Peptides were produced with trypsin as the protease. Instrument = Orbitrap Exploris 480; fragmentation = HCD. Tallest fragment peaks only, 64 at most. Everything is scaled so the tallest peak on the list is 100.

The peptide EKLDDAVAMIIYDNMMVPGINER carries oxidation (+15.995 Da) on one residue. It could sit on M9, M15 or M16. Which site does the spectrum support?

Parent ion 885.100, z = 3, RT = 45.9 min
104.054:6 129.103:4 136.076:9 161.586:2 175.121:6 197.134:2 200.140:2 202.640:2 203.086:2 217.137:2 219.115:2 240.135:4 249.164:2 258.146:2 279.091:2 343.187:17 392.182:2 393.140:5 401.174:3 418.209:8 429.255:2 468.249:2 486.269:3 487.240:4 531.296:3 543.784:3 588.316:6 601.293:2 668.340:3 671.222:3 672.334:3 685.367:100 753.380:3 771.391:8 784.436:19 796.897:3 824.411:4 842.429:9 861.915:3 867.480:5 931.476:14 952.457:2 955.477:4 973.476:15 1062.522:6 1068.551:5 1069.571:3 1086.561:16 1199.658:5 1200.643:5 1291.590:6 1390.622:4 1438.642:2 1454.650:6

The residue carrying it is M16: EKLDDAVAMIIYDNMM[Oxidation]VPGINER. There is a fit between b15²⁺ at 861.915 and y8 at 931.476 and M16, and none between b15²⁺ at 861.915 and y8 at 931.476 and M15. Compatible with y8 at 931.476, b9 at 973.476 and b10 at 1086.561: M16. Not compatible: M9.

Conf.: firm, 98%
Peak labels: {"y1": 175.12, "y3": 418.21, "y4": 531.30, "y5": 588.32, "y6": 685.37, "y6²⁺": 343.19, "y7": 784.44, "y8": 931.48, "y9": 1062.52, "y11": 1291.59, "y12": 1454.65, "b2": 258.15, "b4": 486.27, "b5": 601.29, "b6": 672.33, "b7": 771.39, "b8": 842.43, "b9": 973.48, "b9²⁺": 487.24, "b10": 1086.56, "b10²⁺": 543.78, "b11": 1199.66, "b15²⁺": 861.92, "y3-NH3": 401.17, "y6-NH3": 668.34, "y8-CH4SO": 867.48, "b2-H2O": 240.14, "b4-H2O": 468.25, "b7-H2O": 753.38, "b8-H2O": 824.41, "b9-H2O": 955.48, "b10-H2O": 1068.55, "int AM": 203.09, "int IYD": 392.18, "int AMII": 429.26, "immonium M": 104.05, "immonium Y": 136.08}